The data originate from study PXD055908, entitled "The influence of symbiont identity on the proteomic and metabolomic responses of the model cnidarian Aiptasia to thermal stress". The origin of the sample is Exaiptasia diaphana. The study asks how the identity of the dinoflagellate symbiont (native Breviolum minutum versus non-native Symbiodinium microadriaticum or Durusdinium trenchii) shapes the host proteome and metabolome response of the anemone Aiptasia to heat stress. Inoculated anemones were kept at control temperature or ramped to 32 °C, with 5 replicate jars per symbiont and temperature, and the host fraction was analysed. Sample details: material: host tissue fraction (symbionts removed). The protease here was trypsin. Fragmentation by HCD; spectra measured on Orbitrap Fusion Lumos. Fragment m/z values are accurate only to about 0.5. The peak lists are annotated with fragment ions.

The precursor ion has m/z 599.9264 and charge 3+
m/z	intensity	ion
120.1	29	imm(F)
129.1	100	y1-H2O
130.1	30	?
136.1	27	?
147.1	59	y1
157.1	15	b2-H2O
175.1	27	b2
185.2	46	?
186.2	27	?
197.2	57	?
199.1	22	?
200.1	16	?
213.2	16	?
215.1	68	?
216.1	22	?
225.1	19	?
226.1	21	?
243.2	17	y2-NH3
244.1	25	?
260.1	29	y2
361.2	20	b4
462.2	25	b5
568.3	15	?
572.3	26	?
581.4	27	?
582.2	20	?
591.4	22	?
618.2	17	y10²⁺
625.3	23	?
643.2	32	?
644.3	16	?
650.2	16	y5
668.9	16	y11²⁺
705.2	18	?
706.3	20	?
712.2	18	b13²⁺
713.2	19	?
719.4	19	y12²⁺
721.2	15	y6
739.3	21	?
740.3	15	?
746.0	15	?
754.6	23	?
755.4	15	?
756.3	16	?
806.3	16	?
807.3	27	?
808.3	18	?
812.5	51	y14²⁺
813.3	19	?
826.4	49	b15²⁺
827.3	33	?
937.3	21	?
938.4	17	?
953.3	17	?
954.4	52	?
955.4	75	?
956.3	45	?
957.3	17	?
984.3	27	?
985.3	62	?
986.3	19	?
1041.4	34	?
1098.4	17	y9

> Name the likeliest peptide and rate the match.
SSDATTHFETAC(+57.02)DDIK (99%)

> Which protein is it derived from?
Rab GDP dissociation inhibitor (A0A913XNJ2), residues 413 to 428.

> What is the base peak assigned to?
What appears at m/z 129.1 is y1-H2O, namely the last residue (K), charge 1+ after loss of water.

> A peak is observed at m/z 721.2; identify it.
Ion: y6. m/z: 721.2. Corresponds to the last 6 residues (ACDDIK), charge 1+.